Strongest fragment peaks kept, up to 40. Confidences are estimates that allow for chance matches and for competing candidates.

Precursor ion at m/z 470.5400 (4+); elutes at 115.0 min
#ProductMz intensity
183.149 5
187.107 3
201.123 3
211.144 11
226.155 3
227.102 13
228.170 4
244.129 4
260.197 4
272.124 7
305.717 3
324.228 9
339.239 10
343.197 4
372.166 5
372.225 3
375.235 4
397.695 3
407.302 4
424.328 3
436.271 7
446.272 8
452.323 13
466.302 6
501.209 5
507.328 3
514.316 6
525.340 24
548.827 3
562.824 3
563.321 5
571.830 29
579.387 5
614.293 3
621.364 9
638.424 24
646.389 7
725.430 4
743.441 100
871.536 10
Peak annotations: 375.235: y3, 446.272: y4, 646.389: y6, 743.441: y7, 372.225: y7++, 871.536: y8, 436.271: y8++, 514.316: y10++, 571.830: y11++, 621.364: y12++, 187.107: b2, 525.340: b5, 638.424: b6, 725.430: y7-H2O, 562.824: y11-H2O++, 563.321: y11-NH3++, 507.328: b5-H2O, 183.149: int. PL-CO, 201.123: int. SI, 211.144: int. PL, 226.155: int. KP, 228.170: int. VK, 272.124: int. VN(deam)G, 324.228: int. PLI, 339.239: int. KPL, 452.323: int. KPLI
Plausible peptides:
  SVKPLIVN(deam)GVKPSIATVR | 0.99
PTMs: deamidation on N8 | Molecular formula: C85H151N23O24 | Intensity explained: 83% | Protein's organism: Chlorobaculum tepidum | Neutral mass: 1878.131 Da | Order taken from the database: S1-V2, K3-L5, G9-V10, S13-I14, T16-R18

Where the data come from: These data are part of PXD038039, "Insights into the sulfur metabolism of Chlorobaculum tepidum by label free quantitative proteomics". The sample derives from Chlorobaculum tepidum TLS. Sample details: material: whole cell lysate; time: 40 hours post incubation. Enzyme used for proteolysis: trypsin. Tandem mass spectra were obtained by HCD.